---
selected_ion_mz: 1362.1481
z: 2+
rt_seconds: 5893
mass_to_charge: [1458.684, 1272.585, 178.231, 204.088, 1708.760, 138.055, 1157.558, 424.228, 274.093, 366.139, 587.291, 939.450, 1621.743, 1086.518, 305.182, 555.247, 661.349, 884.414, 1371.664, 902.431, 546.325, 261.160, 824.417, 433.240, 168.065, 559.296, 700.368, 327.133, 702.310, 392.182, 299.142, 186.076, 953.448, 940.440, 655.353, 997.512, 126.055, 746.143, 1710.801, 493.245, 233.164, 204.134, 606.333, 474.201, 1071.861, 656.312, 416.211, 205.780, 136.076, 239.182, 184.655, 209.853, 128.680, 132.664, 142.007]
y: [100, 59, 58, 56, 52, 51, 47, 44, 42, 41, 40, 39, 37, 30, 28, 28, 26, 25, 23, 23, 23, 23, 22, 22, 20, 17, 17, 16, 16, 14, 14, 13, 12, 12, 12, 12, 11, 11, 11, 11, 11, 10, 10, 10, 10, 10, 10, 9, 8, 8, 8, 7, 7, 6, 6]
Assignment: IFYYIDSLSYSVDAFDYDLQTGK
Certainty: 0.99
Chemical formula: C128H179N25O41
Backbone bonds with an ion: 19 of 22
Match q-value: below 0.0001
Order taken from the database: I1-F2, D6-S7, G22-K23
Fragment ions: 204.134 y2; 305.182 y3; 433.240 y4; 546.325 y5; 661.349 y6; 824.417 y7; 939.450 y8; 1086.518 y9; 1157.558 y10; 1272.585 y11; 1371.664 y12; 1458.684 y13; 1621.743 y14; 1708.760 y15; 261.160 b2; 424.228 b3; 587.291 b4; 700.368 b5; 902.431 b7; 416.211 y4-NH3; 884.414 b7-H2O; 997.512 b8-H2O; 233.164 a2; 559.296 a4; 299.142 internal YY-CO; 327.133 internal YY; 392.182 internal YID; 474.201 internal FYY; 555.247 internal YYID; 136.076 immonium Y

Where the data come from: Peptides were produced with trypsin as the protease. Fragment spectra were generated by HCD and measured on Orbitrap Fusion Lumos.